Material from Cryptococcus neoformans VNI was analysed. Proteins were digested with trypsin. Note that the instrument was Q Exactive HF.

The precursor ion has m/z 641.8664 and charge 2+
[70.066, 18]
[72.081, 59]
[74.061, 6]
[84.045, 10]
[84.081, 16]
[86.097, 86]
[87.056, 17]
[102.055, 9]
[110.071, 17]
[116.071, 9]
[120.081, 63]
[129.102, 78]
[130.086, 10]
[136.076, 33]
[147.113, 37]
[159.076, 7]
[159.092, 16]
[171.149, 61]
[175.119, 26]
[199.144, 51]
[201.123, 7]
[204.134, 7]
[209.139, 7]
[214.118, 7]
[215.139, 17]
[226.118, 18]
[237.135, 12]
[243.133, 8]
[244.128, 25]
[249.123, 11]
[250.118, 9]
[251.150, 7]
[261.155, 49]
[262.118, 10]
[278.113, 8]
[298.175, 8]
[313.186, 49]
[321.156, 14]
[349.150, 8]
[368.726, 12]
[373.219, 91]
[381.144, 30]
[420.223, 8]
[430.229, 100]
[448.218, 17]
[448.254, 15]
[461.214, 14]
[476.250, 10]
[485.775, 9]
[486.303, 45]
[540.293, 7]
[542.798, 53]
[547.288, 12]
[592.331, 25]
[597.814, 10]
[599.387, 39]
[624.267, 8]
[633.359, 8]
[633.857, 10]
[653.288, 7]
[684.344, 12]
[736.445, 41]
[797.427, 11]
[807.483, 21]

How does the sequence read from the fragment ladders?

Precursor m/z 641.8664, charge 2+, neutral mass 1281.718 Da.

y ladder (C-terminus first), start = water + proton (19.018):
y1 175.119: +156.101 = R
y3 373.219: +198.100 = a gap, perhaps P + T
y4 486.303: +113.084 = L/I
y5 599.387: +113.084 = L/I
y6 736.445: +137.058 = H
y7 807.483: +71.038 = A
Step from the last y ion to MH+: 475.24 = a gap that this step does not resolve

Here is the b series, read from the N-terminus and starting from a proton (1.007):
b2 199.144: +198.137 = a mass that would fit V + V
b3 313.186: +114.042 = N
b4 476.250: +163.064 = Y
b5 547.288: +71.038 = A
b6 684.344: +137.056 = H
b7 797.427: +113.083 = L/I

Result: <198.137>NYAHLL<198.100>R, incomplete where a mass is shown. Mass does not tell L from I, so L stands for either.

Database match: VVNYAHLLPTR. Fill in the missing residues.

Gap 198.137 -> VV (198.137)
Gap 198.100 -> PT (198.100)
The whole peptide comes to 1281.719 Da, against 1281.718 measured.

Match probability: 0.99
Fragment ions: y1 at 175.119 | y3 at 373.219 | y4 at 486.303 | y5 at 599.387 | y6 at 736.445 | y6^2 at 368.726 | y7 at 807.483 | y8^2 at 485.775 | y9^2 at 542.798 | y10^2 at 592.331 | b2 at 199.144 | b3 at 313.186 | b4 at 476.250 | b5 at 547.288 | b6 at 684.344 | b7 at 797.427 | a2 at 171.149 | a4 at 448.254 | parent-NH3^2 at 633.359 | internal VN at 214.118 | internal NY-CO at 250.118 | internal HL at 251.150 | internal NY at 278.113 | internal NYA at 349.150 | internal VNYA at 448.218 | immonium P at 70.066 | immonium V at 72.081 | immonium T at 74.061 | immonium L/I at 86.097 | immonium N at 87.056 | immonium H at 110.071 | immonium Y at 136.076 | parent-NH3^2+i at 633.857